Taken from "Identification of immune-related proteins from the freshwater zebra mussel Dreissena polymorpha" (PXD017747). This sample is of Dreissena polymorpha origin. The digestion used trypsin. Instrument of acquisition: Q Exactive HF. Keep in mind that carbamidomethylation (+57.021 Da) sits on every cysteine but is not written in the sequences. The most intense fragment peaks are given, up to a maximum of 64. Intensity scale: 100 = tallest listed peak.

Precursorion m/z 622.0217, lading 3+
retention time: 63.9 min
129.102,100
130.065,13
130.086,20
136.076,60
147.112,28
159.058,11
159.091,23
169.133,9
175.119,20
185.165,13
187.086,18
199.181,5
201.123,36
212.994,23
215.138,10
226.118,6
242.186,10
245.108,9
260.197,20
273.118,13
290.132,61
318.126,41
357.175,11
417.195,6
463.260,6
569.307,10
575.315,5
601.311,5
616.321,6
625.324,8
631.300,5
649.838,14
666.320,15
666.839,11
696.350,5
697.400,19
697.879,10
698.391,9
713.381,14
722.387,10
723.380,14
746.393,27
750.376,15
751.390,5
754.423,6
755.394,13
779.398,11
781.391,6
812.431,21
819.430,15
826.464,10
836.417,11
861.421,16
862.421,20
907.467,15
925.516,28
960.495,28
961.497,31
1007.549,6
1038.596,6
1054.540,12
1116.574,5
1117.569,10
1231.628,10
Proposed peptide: DLKLENLLLDKDGHIK
Confidence in the match: 99%
Mods: none; Calculated monoisotopic mass: 1863.0466 Da; Bond coverage: 10 of 15; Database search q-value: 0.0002; Protein match: non-specific serine/threonine protein kinase (DPMN_097458, A0A9D4LBT6); Location: 260-275; Species: Dreissena polymorpha; Order not shown by the fragments: D1-K3, E5-N6, D12-H14
Peak annotations: y1-H2O = 129.102 | a2 = 201.123 | y1 = 147.112 | y8 = 925.516 | y7 = 812.431 | y2 = 260.197 | y1-NH3 = 130.086 | y6 = 697.400 | b6 = 713.381 | LEN internal = 357.175 | b7 = 826.464 | y5 = 569.307 | y2-H2O = 242.186 | y12²⁺ = 697.879 | y13²⁺ = 754.423 | y8²⁺ = 463.260 | y9 = 1038.596 | b6-NH3 = 696.350